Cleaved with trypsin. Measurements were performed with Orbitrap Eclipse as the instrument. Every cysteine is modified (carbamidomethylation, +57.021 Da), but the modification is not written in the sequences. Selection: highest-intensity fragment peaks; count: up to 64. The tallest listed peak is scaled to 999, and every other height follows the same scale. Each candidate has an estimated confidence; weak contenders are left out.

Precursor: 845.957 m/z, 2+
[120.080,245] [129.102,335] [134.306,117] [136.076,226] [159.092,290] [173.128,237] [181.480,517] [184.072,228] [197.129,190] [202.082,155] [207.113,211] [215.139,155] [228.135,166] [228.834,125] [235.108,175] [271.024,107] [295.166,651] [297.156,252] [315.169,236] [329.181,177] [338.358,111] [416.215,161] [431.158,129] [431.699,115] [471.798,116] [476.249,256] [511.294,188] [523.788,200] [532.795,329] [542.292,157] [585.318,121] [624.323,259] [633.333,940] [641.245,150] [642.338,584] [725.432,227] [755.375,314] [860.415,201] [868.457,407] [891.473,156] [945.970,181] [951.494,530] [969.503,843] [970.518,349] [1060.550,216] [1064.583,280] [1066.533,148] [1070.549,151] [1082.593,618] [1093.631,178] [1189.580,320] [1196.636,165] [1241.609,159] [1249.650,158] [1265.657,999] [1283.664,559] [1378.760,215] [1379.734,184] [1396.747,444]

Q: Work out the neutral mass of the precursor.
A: Multiplying (m/z − 1.00728) by 2 gives a neutral mass of 1689.899 Da.

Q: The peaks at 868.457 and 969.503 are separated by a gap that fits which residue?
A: The spacing comes out at 101.046. That corresponds to threonine (T), residue mass 101.048.

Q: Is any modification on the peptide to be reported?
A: None.

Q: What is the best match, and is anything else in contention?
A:
1) EDWKPVLTINSIIY	99%

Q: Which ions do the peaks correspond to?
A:
1265.657 → b11-H2O
633.333 → b11-H2O++
969.503 → b8
295.166 → y2
1082.593 → b9
642.338 → b11++
1283.664 → b11
951.494 → b8-H2O
1396.747 → b12
868.457 → b7
532.795 → b9-H2O++
755.375 → b6
159.092 → Imm-W
1064.583 → b9-H2O
476.249 → b8-H2O++
297.156 → int INS-H2O
315.169 → int INS
184.072 → int NS-H2O
136.076 → Imm-Y
197.129 → int PV
1379.734 → b12-NH3
329.181 → int TIN
228.135 → int IN
1196.636 → b10
416.215 → int TINS
202.082 → int NS
215.139 → int LT
431.158 → b3

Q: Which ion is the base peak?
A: m/z 1265.657 is labelled b11-H2O, which refers to the first 11 residues (EDWKPVLTINS), charge 1+ after loss of water.

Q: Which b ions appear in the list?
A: b3, b6, b7, b8, b9, b10, b11 and b12.

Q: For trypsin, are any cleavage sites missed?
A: None.